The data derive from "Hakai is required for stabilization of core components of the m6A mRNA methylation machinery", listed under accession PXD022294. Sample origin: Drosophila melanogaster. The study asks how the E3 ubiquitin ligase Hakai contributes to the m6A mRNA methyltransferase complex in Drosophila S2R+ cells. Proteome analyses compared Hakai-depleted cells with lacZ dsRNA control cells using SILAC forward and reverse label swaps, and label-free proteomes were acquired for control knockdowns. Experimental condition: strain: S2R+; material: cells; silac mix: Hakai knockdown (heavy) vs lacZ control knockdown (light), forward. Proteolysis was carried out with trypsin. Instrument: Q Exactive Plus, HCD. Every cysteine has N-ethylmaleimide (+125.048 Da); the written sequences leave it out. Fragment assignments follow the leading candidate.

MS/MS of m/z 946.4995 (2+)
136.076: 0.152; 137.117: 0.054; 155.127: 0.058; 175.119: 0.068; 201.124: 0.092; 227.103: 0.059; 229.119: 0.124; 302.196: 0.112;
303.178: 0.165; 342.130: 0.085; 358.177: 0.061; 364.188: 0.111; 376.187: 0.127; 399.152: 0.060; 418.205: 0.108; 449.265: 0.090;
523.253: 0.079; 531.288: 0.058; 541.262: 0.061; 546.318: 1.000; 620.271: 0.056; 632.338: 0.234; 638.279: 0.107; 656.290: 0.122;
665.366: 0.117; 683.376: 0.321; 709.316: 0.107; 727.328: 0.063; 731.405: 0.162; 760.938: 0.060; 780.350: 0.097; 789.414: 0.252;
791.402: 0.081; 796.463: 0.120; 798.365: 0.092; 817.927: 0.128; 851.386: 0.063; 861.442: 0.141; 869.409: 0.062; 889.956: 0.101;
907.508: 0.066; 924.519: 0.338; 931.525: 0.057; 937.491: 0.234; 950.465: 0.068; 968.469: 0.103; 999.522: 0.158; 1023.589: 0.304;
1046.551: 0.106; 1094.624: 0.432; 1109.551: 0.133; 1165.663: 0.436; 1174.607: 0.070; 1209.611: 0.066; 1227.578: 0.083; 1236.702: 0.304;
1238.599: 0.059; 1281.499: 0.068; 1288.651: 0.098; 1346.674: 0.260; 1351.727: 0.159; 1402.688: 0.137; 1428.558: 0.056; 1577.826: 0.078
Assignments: 155.127: y1 | 302.196: y2 | 449.265: y3 | 546.318: y4 | 683.376: y5 | 796.463: y6 | 924.519: y7 | 1023.589: y8 | 1094.624: y9 | 1165.663: y10 | 1236.702: y11 | 1351.727: y12 | 1577.826: y14 | 789.414: y14 2+ | 817.927: y15 2+ | 861.442: y16 2+ | 889.956: y17 2+ | 541.262: b6 | 656.290: b7 | 727.328: b8 | 798.365: b9 | 869.409: b10 | 968.469: b11 | 1209.611: b13 | 1346.674: b14 | 137.117: y1-H2O | 523.253: b6-H2O | 638.279: b7-H2O | 709.316: b8-H2O | 780.350: b9-H2O | 851.386: b10-H2O | 950.465: b11-H2O | 937.491: p-H2O 2+ | 227.103: int(PE) | 342.130: int(PED) | 399.152: int(GPED)
Possible identities:
* LGSGPEDAAAVQIHPFFK[+8.0142] - 99%
Modified residues: a heavy SILAC label on K18
Elemental formula: C81[13C]6H130N20[15N]2O25
Precursor error: +6.6 ppm
Share of listed intensity explained: 68%
Cleavages seen: 16 of 17
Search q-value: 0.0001
From protein: Ribosomal protein S6 kinase (S6k, P91656)
Residues: 322-339
Observed mass: 1890.984 Da